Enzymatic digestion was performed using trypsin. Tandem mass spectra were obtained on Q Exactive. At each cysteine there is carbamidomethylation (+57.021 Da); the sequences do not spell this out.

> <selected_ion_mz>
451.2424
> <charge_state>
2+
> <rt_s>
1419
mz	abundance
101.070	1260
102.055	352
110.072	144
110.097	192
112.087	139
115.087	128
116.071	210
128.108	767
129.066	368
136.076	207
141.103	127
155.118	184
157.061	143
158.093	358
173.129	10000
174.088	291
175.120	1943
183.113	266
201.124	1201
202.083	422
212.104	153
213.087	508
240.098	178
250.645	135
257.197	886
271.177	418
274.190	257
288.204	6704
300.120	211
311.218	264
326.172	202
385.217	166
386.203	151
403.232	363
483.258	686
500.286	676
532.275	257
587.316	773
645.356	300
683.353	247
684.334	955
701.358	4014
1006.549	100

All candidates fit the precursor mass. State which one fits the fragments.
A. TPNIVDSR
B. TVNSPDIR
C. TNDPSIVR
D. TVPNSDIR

Option B. b and y ions matched to peaks: 1 for A, 8 for B, 2 for C and 5 for D.

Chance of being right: 0.99
Explained peaks: 112.087 [immonium R-NH3], 158.093 [y1-NH3], 173.129 [a2], 174.088 [NS-CO internal], 175.120 [y1], 183.113 [b2-H2O], 201.124 [b2], 202.083 [NS internal], 213.087 [PD internal], 250.645 [y4²⁺], 271.177 [y2-NH3], 288.204 [y2], 300.120 [SPD internal], 326.172 [PDI internal], 385.217 [y3-H2O], 386.203 [y3-NH3], 403.232 [y3], 483.258 [y4-NH3], 500.286 [y4], 587.316 [y5], 683.353 [y6-H2O], 684.334 [y6-NH3], 701.358 [y6]